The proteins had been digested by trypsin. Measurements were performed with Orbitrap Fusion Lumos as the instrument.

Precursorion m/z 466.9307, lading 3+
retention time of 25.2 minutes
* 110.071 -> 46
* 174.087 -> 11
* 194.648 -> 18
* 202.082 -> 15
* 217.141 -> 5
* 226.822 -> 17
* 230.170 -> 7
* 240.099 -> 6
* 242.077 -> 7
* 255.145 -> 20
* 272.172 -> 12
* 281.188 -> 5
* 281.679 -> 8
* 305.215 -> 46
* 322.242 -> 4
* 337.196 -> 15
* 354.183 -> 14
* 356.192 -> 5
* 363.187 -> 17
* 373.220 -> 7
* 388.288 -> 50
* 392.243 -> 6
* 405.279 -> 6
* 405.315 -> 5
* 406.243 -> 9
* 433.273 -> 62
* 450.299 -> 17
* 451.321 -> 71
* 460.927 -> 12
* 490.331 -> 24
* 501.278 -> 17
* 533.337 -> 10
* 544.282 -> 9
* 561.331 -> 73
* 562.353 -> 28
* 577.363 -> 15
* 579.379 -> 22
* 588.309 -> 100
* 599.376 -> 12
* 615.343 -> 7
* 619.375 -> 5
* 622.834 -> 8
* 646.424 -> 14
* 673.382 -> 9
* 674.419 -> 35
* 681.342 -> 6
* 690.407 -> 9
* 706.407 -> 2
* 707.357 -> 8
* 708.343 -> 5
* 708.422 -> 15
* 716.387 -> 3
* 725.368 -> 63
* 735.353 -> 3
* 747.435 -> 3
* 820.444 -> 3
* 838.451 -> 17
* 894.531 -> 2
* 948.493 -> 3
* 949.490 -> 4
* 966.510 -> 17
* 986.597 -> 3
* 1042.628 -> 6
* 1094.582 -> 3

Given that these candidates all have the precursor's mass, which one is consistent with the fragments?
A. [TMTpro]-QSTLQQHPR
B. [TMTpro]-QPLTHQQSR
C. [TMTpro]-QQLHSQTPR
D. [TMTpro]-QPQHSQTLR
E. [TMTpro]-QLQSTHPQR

C, that is, [TMTpro]-QQLHSQTPR. Matching b and y ions: 3 for A, 2 for B, 12 for C, 2 for D and 5 for E.

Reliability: very high, 99%
Assignments:
mz,ion
110.071,immonium H
255.145,y2-NH3
272.172,y2
305.215,cleaved tag
354.183,y6-H2O++
356.192,y3-NH3
363.187,y6++
373.220,y3
405.279,a1
406.243,b4++
433.273,b1
460.927,p-H2O+++
501.278,y4
533.337,a2
561.331,b2
588.309,y5
646.424,a3
674.419,b3
707.357,y6-H2O
708.343,y6-NH3
725.368,y6
820.444,y7-H2O
838.451,y7
948.493,y8-H2O
949.490,y8-NH3
966.510,y8